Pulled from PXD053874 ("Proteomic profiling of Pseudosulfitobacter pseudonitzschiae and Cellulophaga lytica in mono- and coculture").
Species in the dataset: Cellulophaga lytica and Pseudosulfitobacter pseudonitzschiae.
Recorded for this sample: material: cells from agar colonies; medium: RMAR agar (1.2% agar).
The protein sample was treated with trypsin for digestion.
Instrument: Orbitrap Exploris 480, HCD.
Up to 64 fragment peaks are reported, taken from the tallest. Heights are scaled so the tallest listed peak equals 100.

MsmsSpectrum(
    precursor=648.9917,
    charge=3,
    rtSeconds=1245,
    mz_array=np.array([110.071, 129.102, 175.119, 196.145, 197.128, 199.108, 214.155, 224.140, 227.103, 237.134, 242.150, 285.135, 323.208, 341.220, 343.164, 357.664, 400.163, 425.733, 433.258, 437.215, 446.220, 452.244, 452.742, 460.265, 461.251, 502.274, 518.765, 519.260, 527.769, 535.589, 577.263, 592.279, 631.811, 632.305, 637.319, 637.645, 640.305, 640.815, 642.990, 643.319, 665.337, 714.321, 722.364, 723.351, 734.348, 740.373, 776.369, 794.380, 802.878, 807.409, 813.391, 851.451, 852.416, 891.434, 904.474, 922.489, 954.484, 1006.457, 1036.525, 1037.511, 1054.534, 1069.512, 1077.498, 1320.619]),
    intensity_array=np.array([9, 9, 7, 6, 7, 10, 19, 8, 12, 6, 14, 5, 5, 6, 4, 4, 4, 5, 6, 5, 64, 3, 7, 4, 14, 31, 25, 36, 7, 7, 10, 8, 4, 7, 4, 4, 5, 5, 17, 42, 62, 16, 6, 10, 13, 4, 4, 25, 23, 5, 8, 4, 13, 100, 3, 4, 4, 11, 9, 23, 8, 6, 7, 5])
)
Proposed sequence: QLVHFDKADPEYGNGVR (prob. 0.99)
Precursor error: +2.2 ppm
Protein's organism: Cellulophaga lytica
Observed mass: 1943.953 Da
Order taken from the database: Q1-L2, G13-V16
Assignments:
891.43	y8
446.22	y8++
665.34	y6
643.32	p-NH3+++
519.26	b9-NH3++
502.27	y5
794.38	y7
518.77	b9-H2O++
1037.51	b9-NH3
802.88	y14++
214.16	a2
642.99	p-H2O+++
461.25	b4-NH3
242.15	b2
852.42	y15++
734.35	y13++
227.10	int PE
1006.46	y9
199.11	int PE-CO
723.35	b6-NH3
1036.53	b9-H2O
110.07	immonium H
224.14	b2-H2O
1054.53	b9
1077.50	y10
527.77	b9++
632.31	b11-NH3++
175.12	y1
535.59	y14+++
341.22	b3
722.36	b6-H2O
237.13	int VH
285.14	int HF
425.73	b7-H2O++
323.21	b3-H2O
1320.62	y12
437.22	y8-H2O++
640.82	b11++
740.37	b6
460.27	b4-H2O
631.81	b11-H2O++
400.16	int HFD
776.37	y7-H2O